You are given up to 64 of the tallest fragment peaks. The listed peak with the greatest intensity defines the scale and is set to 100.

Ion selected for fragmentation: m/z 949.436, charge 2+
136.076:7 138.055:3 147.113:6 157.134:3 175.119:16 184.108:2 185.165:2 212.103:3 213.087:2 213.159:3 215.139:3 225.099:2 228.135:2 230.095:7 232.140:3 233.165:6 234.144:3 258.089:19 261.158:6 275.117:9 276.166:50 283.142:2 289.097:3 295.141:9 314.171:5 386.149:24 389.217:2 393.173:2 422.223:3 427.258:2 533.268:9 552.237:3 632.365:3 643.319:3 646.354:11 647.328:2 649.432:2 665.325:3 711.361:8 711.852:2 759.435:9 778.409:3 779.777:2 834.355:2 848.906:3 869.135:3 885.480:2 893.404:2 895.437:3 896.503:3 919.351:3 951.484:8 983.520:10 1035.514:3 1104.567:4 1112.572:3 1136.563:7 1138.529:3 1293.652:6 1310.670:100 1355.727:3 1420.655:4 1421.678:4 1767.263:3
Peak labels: y1 = 175.119, y2 = 276.166, y5 = 533.268, y6 = 646.354, y7 = 759.435, y8 = 896.503, y9 = 983.520, y10 = 1112.572, y12 = 1310.670, y12-NH3 = 1293.652, y12-NH3++ = 647.328, y13-NH3++ = 711.361, DP internal = 213.087, SH internal = 225.099, PC(cam)-CO internal = 230.095, PC(cam) internal = 258.089, C(cam)Q internal = 289.097, PC(cam)Q internal = 386.149, PTESH internal = 552.237, PTESHL internal = 665.325
Peptide call: SDPC(cam)QPTESHLIAADTR, probability 0.99
PTMs: carbamidomethylation on C4
Intensity explained: 64%
Bond coverage: 9 of 16
Stretches of unproven order: S1-Q5, P6-T7, A13-D15

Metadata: The analysed material came from Schistosoma mansoni. The sample: material: male posterior third (back end); time: adult, 45 days after mouse infection; sex: male. Proteins were subjected to digestion with trypsin.